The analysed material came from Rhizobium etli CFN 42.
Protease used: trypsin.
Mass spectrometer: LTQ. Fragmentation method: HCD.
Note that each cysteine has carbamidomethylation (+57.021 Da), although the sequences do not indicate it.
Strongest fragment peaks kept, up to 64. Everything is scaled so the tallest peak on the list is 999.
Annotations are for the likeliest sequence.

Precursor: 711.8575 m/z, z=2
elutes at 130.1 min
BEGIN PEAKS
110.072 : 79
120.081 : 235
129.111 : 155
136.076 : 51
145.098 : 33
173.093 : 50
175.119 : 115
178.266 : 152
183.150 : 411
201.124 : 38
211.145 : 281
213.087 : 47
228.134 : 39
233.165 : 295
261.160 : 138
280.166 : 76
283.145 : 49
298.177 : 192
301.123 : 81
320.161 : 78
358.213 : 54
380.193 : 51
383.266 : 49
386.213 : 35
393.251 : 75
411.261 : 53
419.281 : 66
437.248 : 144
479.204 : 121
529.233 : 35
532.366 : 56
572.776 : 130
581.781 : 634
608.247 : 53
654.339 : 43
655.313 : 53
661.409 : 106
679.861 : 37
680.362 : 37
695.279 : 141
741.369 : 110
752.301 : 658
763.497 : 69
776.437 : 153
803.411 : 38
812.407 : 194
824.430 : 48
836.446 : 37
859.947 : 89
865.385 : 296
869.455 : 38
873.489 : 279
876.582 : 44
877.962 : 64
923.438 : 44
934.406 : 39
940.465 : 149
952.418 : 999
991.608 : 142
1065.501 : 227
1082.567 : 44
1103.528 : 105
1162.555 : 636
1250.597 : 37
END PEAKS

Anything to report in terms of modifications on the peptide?
The answer is no.

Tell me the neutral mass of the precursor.
1421.700 Da, where the mass equals 2 times (m/z − 1.00728).

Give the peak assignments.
{"y1 +R": 175.12, "y4 +GSC": 479.20, "y5 +E": 608.25, "y6 +S": 695.28, "y7 +G": 752.30, "y8 +L": 865.39, "y9 +S": 952.42, "y10 +L": 1065.50, "y11 +P": 1162.56, "y11^2": 581.78, "y12^2 +F": 655.31, "b2 +LF": 261.16, "b3 +P": 358.21, "y9-H2O": 934.41, "y11-H2O^2": 572.78, "a2": 233.17, "internal PL-CO": 183.15, "internal LS": 201.12, "internal PL": 211.15, "internal PLS-H2O": 280.17, "internal PLS": 298.18, "internal PLSL": 411.26, "imm. F": 120.08}

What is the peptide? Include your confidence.
#1 LFPLSLGSEGSCR: high, 99%

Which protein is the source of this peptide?
Probable FAD-dependent oxidoreductase protein (RHE_CH00898, Q2KBS7), residues 133 to 145.